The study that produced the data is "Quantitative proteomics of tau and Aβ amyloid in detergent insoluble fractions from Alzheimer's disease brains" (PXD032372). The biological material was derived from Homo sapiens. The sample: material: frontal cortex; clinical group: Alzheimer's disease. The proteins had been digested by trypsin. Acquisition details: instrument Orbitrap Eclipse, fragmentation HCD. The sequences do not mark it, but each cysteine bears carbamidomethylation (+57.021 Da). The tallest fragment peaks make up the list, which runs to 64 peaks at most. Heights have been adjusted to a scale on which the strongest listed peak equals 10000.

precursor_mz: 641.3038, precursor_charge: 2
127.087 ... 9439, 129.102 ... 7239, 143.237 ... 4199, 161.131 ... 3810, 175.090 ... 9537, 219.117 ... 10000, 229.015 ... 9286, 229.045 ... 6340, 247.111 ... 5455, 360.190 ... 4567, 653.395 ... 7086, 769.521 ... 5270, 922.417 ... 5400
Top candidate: M(ox)VLSQQTEDSK
Assignment confidence: 60%
Close rivals: none in contention
What each peak is: a2 at 219.117, y1-H2O at 129.102, b2 at 247.111, y8 at 922.417, b3 at 360.190